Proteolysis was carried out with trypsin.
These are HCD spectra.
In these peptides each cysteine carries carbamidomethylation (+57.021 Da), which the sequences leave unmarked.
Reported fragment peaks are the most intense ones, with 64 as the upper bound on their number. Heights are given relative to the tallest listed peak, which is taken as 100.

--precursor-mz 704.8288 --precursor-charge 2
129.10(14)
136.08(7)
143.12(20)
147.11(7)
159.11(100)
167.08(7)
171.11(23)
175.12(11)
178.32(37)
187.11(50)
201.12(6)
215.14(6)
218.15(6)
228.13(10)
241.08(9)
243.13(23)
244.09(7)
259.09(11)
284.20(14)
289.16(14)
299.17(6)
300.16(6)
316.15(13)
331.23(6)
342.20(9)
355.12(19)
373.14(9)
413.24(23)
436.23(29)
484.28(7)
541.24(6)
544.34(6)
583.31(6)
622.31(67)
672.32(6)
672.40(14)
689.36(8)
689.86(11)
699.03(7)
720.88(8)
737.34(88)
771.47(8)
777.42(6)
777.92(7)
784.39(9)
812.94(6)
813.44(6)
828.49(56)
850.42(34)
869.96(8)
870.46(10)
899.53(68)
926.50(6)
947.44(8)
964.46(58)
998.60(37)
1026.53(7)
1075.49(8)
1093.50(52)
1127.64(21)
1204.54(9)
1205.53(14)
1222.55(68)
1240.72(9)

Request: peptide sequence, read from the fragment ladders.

Precursor: m/z 704.8288; charge: 2+; neutral mass: 1407.643 Da.

y series, reading in from the C-terminus, initial value water plus a proton (19.018):
y1 175.12: +156.10 = R
y2 289.16: +114.04 = N
y3 436.23: +147.07 = F
y4 622.31: +186.08 = W
y5 737.34: +115.03 = D
y6 850.42: +113.08 = L/I
y7 964.46: +114.04 = N
y8 1093.50: +129.04 = E
y9 1222.55: +129.05 = E
Going from the last y ion to the whole peptide (MH+): 186.10 = a gap that fits S + V (order open)

The b series is read from the N-terminus and starts from a proton (1.007):
b2 187.11: +186.10 = a gap that fits S + V (order open)
b3 316.15: +129.04 = E
b? 672.32: +356.17 = an unread stretch

Reading, N- to C-terminus: [gap 186.10]EENLDWFNR (unresolved stretches are given as masses). Each L may be isoleucine.

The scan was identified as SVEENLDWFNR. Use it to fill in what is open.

The gap of 186.10 is SV, calculated 186.100.
The whole peptide comes to 1407.642 Da, against 1407.643 measured.

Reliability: confident, 99%
Matched peaks: [(159.11, "a(2)"), (175.12, "y(1)"), (187.11, "b(2)"), (228.13, "int NL"), (241.08, "int EE-H2O"), (244.09, "int EN"), (259.09, "int EE"), (289.16, "y(2)"), (316.15, "b(3)"), (355.12, "int EEN-H2O"), (373.14, "int EEN"), (436.23, "y(3)"), (622.31, "y(4)"), (672.32, "b(6)"), (737.34, "y(5)"), (850.42, "y(6)"), (947.44, "y(7)-NH3"), (964.46, "y(7)"), (1075.49, "y(8)-H2O"), (1093.50, "y(8)"), (1204.54, "y(9)-H2O"), (1205.53, "y(9)-NH3"), (1222.55, "y(9)")]